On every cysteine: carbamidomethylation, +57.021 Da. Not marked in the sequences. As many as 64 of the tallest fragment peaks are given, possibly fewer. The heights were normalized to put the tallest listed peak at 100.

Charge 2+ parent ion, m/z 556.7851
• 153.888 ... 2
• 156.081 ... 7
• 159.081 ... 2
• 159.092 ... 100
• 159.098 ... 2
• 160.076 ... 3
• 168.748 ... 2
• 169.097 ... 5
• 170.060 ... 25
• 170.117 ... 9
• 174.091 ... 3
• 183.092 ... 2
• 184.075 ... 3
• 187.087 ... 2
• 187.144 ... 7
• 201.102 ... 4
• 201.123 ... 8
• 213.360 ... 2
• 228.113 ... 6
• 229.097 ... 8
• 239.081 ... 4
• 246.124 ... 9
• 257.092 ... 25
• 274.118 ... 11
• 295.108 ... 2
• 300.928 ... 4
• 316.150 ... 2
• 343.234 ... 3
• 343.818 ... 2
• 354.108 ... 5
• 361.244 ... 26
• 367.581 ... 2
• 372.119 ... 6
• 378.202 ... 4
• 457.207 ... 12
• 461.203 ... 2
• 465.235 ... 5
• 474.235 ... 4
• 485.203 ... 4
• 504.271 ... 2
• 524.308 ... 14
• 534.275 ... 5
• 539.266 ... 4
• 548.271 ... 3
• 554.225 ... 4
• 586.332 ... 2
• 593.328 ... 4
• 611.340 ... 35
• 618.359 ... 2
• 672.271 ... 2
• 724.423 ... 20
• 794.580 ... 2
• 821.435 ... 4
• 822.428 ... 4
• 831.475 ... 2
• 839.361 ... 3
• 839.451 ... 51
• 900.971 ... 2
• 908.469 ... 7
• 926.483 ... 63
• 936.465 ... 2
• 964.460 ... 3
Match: WSDLSYK(hib)K, 0.85
Modifications: hydroxyisobutyrylation on K7
Explained intensity: 65%
Cleavages seen: 6 of 7
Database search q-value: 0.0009
Ions assigned:
• 153.888 ... 2 <n/a>
• 156.081 ... 7 <n/a>
• 159.081 ... 2 <n/a>
• 159.092 ... 100 <immonium W>
• 159.098 ... 2 <n/a>
• 160.076 ... 3 <n/a>
• 168.748 ... 2 <n/a>
• 169.097 ... 5 <n/a>
• 170.060 ... 25 <n/a>
• 170.117 ... 9 <n/a>
• 174.091 ... 3 <n/a>
• 183.092 ... 2 <n/a>
• 184.075 ... 3 <n/a>
• 187.087 ... 2 <n/a>
• 187.144 ... 7 <n/a>
• 201.102 ... 4 <n/a>
• 201.123 ... 8 <internal-LS>
• 213.360 ... 2 <n/a>
• 228.113 ... 6 <n/a>
• 229.097 ... 8 <n/a>
• 239.081 ... 4 <n/a>
• 246.124 ... 9 <a2>
• 257.092 ... 25 <n/a>
• 274.118 ... 11 <b2>
• 295.108 ... 2 <n/a>
• 300.928 ... 4 <n/a>
• 316.150 ... 2 <internal-SDL>
• 343.234 ... 3 <y2-H2O>
• 343.818 ... 2 <n/a>
• 354.108 ... 5 <n/a>
• 361.244 ... 26 <y2>
• 367.581 ... 2 <n/a>
• 372.119 ... 6 <n/a>
• 378.202 ... 4 <internal-YK(hib)>
• 457.207 ... 12 <n/a>
• 461.203 ... 2 <n/a>
• 465.235 ... 5 <internal-SYK(hib)>
• 474.235 ... 4 <n/a>
• 485.203 ... 4 <n/a>
• 504.271 ... 2 <n/a>
• 524.308 ... 14 <y3>
• 534.275 ... 5 <n/a>
• 539.266 ... 4 <n/a>
• 548.271 ... 3 <parent-NH3 2+>
• 554.225 ... 4 <n/a>
• 586.332 ... 2 <n/a>
• 593.328 ... 4 <y4-H2O>
• 611.340 ... 35 <y4>
• 618.359 ... 2 <n/a>
• 672.271 ... 2 <n/a>
• 724.423 ... 20 <y5>
• 794.580 ... 2 <n/a>
• 821.435 ... 4 <y6-H2O>
• 822.428 ... 4 <y6-NH3>
• 831.475 ... 2 <n/a>
• 839.361 ... 3 <n/a>
• 839.451 ... 51 <y6>
• 900.971 ... 2 <n/a>
• 908.469 ... 7 <y7-H2O>
• 926.483 ... 63 <y7>
• 936.465 ... 2 <n/a>
• 964.460 ... 3 <n/a>

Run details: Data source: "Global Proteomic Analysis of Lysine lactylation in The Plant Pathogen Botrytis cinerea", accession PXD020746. Sample details: organism: Botrytis cinerea; strain: B05.10; material: mycelium; genotype: wild type; medium: YEPD; extract: anti-lactyllysine enriched tryptic peptides. Digested with trypsin. These are HCD spectra acquired on Q Exactive HF.